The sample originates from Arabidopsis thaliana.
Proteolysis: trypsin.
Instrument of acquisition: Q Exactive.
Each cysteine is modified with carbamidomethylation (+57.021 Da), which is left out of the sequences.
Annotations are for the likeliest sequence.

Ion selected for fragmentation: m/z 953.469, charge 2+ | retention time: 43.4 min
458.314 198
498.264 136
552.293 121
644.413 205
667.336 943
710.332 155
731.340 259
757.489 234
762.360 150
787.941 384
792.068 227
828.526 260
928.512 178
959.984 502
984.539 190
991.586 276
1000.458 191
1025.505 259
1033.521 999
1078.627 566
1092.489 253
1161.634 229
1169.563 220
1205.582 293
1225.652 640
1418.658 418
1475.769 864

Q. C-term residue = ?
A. Arginine, written R.

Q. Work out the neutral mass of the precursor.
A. 1904.923 Da, calculated as (m/z − 1.00728) × 2.

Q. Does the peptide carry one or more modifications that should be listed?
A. Yep: oxidation on M7.

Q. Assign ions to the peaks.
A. 458.314 (y4), 644.413 (y6), 757.489 (y7), 828.526 (y8), 991.586 (y9), 1078.627 (y10), 1225.652 (y11), 1475.769 (y13)

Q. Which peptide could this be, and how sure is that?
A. EATESYM[+15.9949]SYALSVLLGR
Reliability: 0.99

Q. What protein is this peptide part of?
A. DNA gyrase subunit A, chloroplastic/mitochondrial (GYRA, Q9CAF6), residues 109 to 125 (other genes whose proteins hold it: 1).

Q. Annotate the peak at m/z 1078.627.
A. It is y10 at m/z 1078.627: the last 10 residues (SYALSVLLGR), charge 1+.

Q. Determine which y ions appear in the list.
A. y4, y6, y7, y8, y9, y10, y11 and y13.